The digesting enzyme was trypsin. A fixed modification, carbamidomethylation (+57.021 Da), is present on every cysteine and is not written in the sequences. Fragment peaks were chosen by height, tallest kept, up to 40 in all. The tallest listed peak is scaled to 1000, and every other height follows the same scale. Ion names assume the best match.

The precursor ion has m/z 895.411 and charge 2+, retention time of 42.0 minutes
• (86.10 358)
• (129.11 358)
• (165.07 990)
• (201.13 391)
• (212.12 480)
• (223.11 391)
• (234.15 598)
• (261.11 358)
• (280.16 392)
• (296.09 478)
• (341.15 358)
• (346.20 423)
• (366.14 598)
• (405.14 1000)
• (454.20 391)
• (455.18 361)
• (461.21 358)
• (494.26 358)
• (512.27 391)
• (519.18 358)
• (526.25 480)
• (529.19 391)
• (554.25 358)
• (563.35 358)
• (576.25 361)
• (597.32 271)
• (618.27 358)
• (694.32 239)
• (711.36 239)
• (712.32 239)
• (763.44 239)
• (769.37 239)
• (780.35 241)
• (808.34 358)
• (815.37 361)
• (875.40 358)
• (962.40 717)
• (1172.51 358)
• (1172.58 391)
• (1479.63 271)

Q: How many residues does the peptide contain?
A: Residues: 15.

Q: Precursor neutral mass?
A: Multiplying (m/z − 1.00728) by 2 gives a neutral mass of 1788.807 Da.

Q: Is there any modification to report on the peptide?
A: Yes. On the peptide: oxidation on M1.

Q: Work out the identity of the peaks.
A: {"234.15": "y2", "341.15": "b3-CH4SO", "405.14": "b3", "455.18": "b4-CH4SO", "519.18": "b4", "529.19": "internal SYDY", "554.25": "b5-CH4SO", "576.25": "internal PLSYD", "597.32": "y5", "618.27": "b5", "694.32": "y6-H2O", "712.32": "y6", "875.40": "y7", "962.40": "y8", "1172.58": "y10"}

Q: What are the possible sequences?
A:
* M(+15.99)QENVPLSYDYSISK [high]